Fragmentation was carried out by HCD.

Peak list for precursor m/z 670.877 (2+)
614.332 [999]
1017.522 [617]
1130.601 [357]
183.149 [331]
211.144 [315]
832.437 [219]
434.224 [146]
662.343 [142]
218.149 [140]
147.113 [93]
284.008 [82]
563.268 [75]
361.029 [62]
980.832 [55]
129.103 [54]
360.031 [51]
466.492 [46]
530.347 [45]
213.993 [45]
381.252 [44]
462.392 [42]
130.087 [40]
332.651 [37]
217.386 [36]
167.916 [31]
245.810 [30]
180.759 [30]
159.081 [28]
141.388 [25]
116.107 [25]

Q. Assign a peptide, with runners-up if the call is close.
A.
#1 IPLGQGLVESEAK: very strong

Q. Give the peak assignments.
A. y12^2+ = 614.33; y10 = 1017.52; y11 = 1130.60; a2 = 183.15; b2 = 211.14; y8 = 832.44; y4 = 434.22; y6 = 662.34; y2 = 218.15; y1 = 147.11; y5 = 563.27; y1-H2O = 129.10; b4 = 381.25; y1-NH3 = 130.09

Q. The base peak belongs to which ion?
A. m/z 614.332 is labelled y12^2+, which refers to the last 12 residues (PLGQGLVESEAK), charge 2+.

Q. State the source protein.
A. Zinc finger protein 410 (ZNF410, Q86VK4), residues 22 to 34.